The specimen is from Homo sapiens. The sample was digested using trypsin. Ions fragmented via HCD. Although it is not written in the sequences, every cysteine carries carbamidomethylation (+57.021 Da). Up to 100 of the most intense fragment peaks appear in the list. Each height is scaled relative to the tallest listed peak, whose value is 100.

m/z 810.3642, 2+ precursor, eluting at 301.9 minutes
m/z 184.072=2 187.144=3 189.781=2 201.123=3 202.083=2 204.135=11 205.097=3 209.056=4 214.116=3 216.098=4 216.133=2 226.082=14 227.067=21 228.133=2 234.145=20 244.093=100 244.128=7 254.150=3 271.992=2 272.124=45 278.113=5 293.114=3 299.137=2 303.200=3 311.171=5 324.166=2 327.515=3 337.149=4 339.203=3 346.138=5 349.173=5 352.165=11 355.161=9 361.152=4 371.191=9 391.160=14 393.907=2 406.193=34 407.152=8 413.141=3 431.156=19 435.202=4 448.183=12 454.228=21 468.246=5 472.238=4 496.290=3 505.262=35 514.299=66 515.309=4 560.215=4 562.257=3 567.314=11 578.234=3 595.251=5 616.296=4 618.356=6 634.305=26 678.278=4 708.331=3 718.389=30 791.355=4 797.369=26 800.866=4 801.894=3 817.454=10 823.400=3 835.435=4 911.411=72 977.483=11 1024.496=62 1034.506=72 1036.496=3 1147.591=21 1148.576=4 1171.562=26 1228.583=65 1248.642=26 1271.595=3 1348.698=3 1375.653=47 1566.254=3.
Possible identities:
  DQFGFINYEVGDSK as its M+1 isotope (confidence 0.90)
Elemental formula: C73H103N17O25
Theoretical neutral mass: 1617.7311 Da
Share of listed intensity explained: 61%
Bonds covered: 11 of 13
From protein: Cold shock domain-containing protein E1 (CSDE1, O75534)
Residues: 683-696
Species: Homo sapiens
Precursor neutral mass: 1618.714 Da (M+1 peak)
Stretches of unproven order: D1-Q2, S13-K14
Matched peaks:
internal-FG: 205.097
a2: 216.098
y2-H2O: 216.133
b2-H2O: 226.082
b2-NH3: 227.067
internal-IN: 228.133
y2: 234.145
b2: 244.093
internal-VGD: 272.124
internal-NY: 278.113
internal-YE: 293.114
y3: 349.173
internal-FGF: 352.165
b3: 391.160
y4: 406.193
b4-NH3: 431.156
b4: 448.183
y5: 505.262
b5: 595.251
y6-H2O: 616.296
y6: 634.305
b6: 708.331
y7: 797.369
prec-H2O++: 800.866
y8: 911.411
y9: 1024.496
y10: 1171.562
y11: 1228.583
y12: 1375.653